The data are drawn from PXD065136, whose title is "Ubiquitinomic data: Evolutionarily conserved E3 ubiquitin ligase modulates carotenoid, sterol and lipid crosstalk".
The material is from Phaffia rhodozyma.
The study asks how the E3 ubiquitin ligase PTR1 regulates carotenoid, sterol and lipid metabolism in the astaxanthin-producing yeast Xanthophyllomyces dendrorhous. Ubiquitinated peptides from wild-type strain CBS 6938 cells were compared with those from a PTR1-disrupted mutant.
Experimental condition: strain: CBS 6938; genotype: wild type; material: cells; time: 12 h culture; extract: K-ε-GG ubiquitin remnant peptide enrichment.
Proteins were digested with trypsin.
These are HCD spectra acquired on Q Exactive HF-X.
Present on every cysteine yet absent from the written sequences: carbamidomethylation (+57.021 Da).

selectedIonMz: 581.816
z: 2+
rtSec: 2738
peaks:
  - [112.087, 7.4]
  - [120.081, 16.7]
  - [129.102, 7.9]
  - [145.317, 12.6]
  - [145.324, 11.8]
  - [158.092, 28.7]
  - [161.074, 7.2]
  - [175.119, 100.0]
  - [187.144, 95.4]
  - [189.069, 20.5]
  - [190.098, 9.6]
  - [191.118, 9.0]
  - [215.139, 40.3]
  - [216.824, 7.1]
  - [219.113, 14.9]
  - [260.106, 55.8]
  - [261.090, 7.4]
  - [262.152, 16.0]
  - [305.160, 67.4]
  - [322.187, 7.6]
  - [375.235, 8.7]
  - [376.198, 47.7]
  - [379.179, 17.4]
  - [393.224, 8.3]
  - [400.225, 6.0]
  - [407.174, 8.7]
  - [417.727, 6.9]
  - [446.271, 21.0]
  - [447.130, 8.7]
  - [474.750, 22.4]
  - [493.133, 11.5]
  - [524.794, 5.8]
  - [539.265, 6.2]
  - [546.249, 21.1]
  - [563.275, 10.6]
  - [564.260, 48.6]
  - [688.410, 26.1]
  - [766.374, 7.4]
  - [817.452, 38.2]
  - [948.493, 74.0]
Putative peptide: TLMEK(gg)ALSR (confidence 99%)
Modifications: a diglycine remnant of ubiquitin on K5; Calculated mass: 1161.6176 Da; Share of listed intensity explained: 52%; Backbone bonds with an ion: 7 of 8; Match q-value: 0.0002; Protein's organism: Phaffia rhodozyma; Measured neutral mass: 1161.617 Da; Residues the ladder does not order: T1-L2
Fragment assignments: imm(R-NH3) at 112.087; y1-NH3 at 158.092; y1 at 175.119; a2 at 187.144; b2 at 215.139; ME internal at 261.090; y2 at 262.152; y3 at 375.235; y6-H2O++ at 400.225; y4 at 446.271; y7++ at 474.750; y5 at 688.410; y6 at 817.452; y7 at 948.493